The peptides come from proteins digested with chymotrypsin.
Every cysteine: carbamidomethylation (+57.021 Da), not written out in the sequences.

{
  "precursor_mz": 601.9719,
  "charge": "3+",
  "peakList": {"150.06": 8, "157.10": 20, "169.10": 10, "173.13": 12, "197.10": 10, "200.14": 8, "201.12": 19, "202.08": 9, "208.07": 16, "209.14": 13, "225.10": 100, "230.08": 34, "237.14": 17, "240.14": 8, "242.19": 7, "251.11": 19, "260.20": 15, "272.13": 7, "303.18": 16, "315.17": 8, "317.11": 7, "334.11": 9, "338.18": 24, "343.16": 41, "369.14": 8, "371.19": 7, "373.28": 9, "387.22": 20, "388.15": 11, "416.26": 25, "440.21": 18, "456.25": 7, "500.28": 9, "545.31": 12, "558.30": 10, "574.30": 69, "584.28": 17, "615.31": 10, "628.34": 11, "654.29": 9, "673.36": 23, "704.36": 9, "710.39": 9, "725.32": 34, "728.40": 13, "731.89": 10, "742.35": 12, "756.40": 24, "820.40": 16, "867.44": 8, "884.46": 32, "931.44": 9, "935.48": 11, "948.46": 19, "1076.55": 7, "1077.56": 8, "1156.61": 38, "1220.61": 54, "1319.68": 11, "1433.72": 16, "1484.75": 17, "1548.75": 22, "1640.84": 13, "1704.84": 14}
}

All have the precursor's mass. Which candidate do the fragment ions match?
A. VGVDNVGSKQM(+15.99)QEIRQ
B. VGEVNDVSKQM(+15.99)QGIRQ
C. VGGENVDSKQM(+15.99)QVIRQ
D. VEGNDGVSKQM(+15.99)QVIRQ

A fits best.

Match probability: 0.99
Matched peaks: 303.18 -> y2; 416.26 -> y3; 545.31 -> y4; 673.36 -> y5; 820.40 -> y6; 948.46 -> y7; 1076.55 -> y8; 1220.61 -> y10; 1319.68 -> y11; 1433.72 -> y12; 1548.75 -> y13; 1704.84 -> y15; 157.10 -> b2; 371.19 -> b4; 756.40 -> y6-CH4SO; 884.46 -> y7-CH4SO; 931.44 -> y7-NH3; 1156.61 -> y10-CH4SO; 1484.75 -> y13-CH4SO; 1640.84 -> y15-CH4SO; 272.13 -> int(GVD); 1077.56 -> y8 13C